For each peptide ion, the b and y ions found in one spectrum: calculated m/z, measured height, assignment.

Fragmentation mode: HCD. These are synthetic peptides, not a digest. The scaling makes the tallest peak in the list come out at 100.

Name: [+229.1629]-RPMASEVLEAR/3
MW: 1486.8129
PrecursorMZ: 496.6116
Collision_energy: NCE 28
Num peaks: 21
175.119 9 y(1)
246.156 62 y(2)
307.686 1 b(3)++
343.204 2 b(4)++
375.199 5 y(3)
386.271 2 b(1)
386.720 3 b(5)++
437.735 1 y(8)++
451.242 11 b(6)++
488.283 11 y(4)
500.776 18 b(7)++
551.782 2 y(10)++
557.318 25 b(8)++
587.351 9 y(5)
621.839 100 b(9)++
657.358 9 b(10)++
716.394 3 y(6)
803.426 3 y(7)
874.463 2 y(8)
901.476 1 b(6)
1000.545 2 b(7)

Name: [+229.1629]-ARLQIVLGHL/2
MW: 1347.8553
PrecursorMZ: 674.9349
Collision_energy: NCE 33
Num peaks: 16
269.161 51 y(2)
301.207 2 b(1)
326.182 34 y(3)
406.271 3 b(5)++
439.266 20 y(4)
455.805 17 b(6)++
457.308 3 b(2)
512.347 16 b(7)++
538.335 5 y(5)
540.858 38 b(8)++
609.388 100 b(9)++
698.451 5 b(4)
811.535 8 b(5)
910.604 21 b(6)
1023.688 24 b(7)
1080.709 54 b(8)

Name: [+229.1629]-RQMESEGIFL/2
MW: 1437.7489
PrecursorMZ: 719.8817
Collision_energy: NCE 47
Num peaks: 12
132.102 28 y(1)
279.170 48 y(2)
386.271 61 b(1)
431.226 40 b(5)++
495.747 100 b(6)++
514.330 14 b(2)
524.258 97 b(7)++
645.370 12 b(3)
774.413 31 b(4)
861.445 18 b(5)
990.488 67 b(6)
1047.509 84 b(7)

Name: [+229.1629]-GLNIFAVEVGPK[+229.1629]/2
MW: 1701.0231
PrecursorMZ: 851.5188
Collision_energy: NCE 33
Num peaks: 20
287.192 15 b(1)
376.276 15 y(1)
400.276 20 b(2)
473.328 51 y(2)
514.319 46 b(3)
530.350 100 y(3)
627.403 39 b(4)
629.418 38 y(4)
758.461 40 y(5)
774.471 39 b(5)
845.508 49 b(6)
857.529 26 y(6)
928.567 32 y(7)
944.577 34 b(7)
1073.619 53 b(8)
1075.635 36 y(8)
1172.688 31 b(9)
1188.719 12 y(9)
1229.709 15 b(10)
1302.762 8 y(10)

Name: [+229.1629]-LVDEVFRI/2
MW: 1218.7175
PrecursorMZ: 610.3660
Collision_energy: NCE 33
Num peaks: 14
132.102 3 y(1)
288.203 5 y(2)
343.254 41 b(1)
435.271 3 y(3)
442.323 14 b(2)
534.340 30 y(4)
544.819 48 b(7)++
557.350 100 b(3)
663.382 66 y(5)
686.392 55 b(4)
778.409 12 y(6)
785.461 54 b(5)
877.478 26 y(7)
932.529 16 b(6)

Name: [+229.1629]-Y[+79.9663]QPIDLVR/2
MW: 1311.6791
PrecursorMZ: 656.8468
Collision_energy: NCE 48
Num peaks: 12
175.119 100 y(1)
274.187 13 y(2)
387.271 74 y(3)
473.200 46 b(1)
502.298 13 y(4)
601.258 70 b(2)
615.382 2 y(5)
698.311 6 b(3)
712.435 11 y(6)
811.395 4 b(4)
840.494 2 y(7)
926.422 25 b(5)

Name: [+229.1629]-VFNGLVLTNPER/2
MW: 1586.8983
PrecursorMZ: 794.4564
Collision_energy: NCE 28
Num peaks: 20
175.119 72 y(1)
329.239 100 b(1)
401.214 24 y(3)
476.307 28 b(2)
515.257 10 y(4)
590.350 24 b(3)
616.305 11 y(5)
647.371 14 b(4)
729.389 23 y(6)
760.456 39 b(5)
828.457 20 y(7)
859.524 40 b(6)
941.541 6 y(8)
972.608 22 b(7)
998.563 16 y(9)
1073.656 16 b(8)
1112.606 21 y(10)
1187.699 17 b(9)
1259.674 45 y(11)
1413.794 10 b(11)

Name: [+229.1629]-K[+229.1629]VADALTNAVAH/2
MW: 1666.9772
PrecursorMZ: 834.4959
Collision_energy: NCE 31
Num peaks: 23
156.077 55 y(1)
227.114 48 y(2)
326.182 9 y(3)
397.219 5 y(4)
511.262 3 y(5)
528.845 7 b(6)++
579.368 10 b(7)++
587.428 5 b(1)
612.310 3 y(6)
636.390 40 b(8)++
671.908 100 b(9)++
686.497 3 b(2)
721.443 52 b(10)++
756.961 42 b(11)++
796.431 4 y(8)
872.561 18 b(4)
943.598 5 b(5)
1056.682 7 b(6)
1157.729 4 b(7)
1271.772 6 b(8)
1342.809 14 b(9)
1441.878 19 b(10)
1512.915 15 b(11)

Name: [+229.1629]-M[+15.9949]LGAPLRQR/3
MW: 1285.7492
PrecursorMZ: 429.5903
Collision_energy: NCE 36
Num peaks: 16
175.119 100 y(1)
286.685 3 y(4)++
303.178 19 y(2)
335.211 26 y(5)++
370.730 13 y(6)++
377.206 17 b(1)
399.241 57 y(7)++
455.783 39 y(8)++
459.279 4 y(3)
490.290 8 b(2)
547.311 23 b(3)
572.363 4 y(4)
618.348 8 b(4)
669.415 11 y(5)
797.474 6 y(7)
910.558 4 y(8)